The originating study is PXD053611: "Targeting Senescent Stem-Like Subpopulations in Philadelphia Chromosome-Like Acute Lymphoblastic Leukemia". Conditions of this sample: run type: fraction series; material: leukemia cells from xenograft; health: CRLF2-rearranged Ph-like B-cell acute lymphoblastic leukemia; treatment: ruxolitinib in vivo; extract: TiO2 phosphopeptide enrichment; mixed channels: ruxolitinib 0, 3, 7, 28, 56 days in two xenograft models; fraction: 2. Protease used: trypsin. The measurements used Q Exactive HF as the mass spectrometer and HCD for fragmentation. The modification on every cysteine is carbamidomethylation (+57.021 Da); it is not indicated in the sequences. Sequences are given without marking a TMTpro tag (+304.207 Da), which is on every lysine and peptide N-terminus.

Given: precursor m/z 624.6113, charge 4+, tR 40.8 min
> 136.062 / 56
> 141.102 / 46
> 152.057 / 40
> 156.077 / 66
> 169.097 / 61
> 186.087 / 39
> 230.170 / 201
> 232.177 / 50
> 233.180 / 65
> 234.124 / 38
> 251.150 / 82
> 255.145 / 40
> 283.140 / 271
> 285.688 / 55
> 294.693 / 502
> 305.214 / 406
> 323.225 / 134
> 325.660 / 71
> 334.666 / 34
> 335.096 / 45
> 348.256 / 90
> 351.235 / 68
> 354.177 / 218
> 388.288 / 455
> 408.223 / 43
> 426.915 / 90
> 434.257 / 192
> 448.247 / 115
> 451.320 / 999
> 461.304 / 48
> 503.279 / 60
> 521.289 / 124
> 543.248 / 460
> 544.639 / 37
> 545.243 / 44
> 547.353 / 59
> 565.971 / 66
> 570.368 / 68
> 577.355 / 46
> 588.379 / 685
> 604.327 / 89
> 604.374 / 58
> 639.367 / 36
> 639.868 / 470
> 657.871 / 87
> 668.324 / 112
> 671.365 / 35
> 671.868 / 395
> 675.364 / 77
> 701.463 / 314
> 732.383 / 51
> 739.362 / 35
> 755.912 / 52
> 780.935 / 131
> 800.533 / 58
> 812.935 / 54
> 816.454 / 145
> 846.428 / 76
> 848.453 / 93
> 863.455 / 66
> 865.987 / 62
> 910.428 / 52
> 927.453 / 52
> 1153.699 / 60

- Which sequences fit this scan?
  ESM(ox)AGNKPANAVLHK
How sure: 99%
Other possibilities: nothing close

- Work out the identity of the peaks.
  141.102 int(PA-CO), 169.097 int(PA), 186.087 int(AN), 251.150 int(LH), 283.140 int(PAN), 294.693 y2 2+, 305.214 tag ion, 351.235 y3 2+, 354.177 int(PANA), 434.257 b1, 451.320 y1, 503.279 b2-H2O, 521.289 b2, 547.353 int(NK), 570.368 y2-H2O, 577.355 y8 2+, 588.379 y2, 604.327 b3-CH4SO, 604.374 int(GNK), 668.324 b3, 671.868 b7 2+, 675.364 b4-CH4SO, 701.463 y3, 732.383 b5-CH4SO, 739.362 b4, 755.912 b9 2+, 800.533 y4, 812.935 b10 2+, 846.428 b6-CH4SO, 848.453 b11 2+, 910.428 b6, 1153.699 y8

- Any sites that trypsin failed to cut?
  No.

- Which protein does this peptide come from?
  Chromodomain-helicase-DNA-binding protein 4 (Chd4, Q6PDQ2), residues 1841 to 1855.